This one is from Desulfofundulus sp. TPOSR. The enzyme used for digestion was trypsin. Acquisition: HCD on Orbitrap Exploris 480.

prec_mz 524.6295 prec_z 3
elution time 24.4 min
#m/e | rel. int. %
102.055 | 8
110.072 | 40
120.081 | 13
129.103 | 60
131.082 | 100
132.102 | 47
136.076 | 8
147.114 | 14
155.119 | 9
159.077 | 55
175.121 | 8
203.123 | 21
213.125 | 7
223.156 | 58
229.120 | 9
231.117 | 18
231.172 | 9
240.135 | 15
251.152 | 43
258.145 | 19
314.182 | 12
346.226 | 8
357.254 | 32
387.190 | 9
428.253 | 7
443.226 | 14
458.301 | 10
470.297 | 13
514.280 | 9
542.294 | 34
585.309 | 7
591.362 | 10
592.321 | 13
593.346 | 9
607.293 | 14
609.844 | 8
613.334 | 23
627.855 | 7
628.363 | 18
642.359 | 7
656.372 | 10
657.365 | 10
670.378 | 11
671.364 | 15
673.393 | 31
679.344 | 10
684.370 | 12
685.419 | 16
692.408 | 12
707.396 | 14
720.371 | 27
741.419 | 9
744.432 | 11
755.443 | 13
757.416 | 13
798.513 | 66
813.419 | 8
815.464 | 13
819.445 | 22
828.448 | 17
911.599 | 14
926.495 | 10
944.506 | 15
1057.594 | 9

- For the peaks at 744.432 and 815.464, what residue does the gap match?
  With a residue mass of 71.037, alanine (A) matches the gap of 71.032.

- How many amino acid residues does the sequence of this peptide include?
  Its length is 16 residues.

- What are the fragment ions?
  132.102 -> y1 | 231.172 -> y2 | 673.393 -> y7 | 744.432 -> y8 | 815.464 -> y9 | 944.506 -> y10 | 1057.594 -> y11 | 593.346 -> y12++ | 707.396 -> y14++ | 159.077 -> b2 | 258.145 -> b3 | 387.190 -> b4 | 628.363 -> b6 | 757.416 -> b7 | 828.448 -> b8 | 671.364 -> b14++ | 656.372 -> y7-NH3 | 926.495 -> y10-H2O | 240.135 -> b3-H2O | 131.082 -> a2 | 314.182 -> int(AGGK) | 428.253 -> int(AVEK) | 470.297 -> int(VEKI) | 102.055 -> imm(E)

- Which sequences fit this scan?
  #1 SAVEKIEAAGGKAEVI (confidence 0.99)

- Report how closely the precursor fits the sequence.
  The calculated m/z equals 524.6262; accordingly, the error equals +6.4 ppm.

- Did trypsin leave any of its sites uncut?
  It contains 2, located after K5 and K12.

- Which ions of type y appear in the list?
  y1, y2, y7, y8, y9, y10, y11, y12 and y14.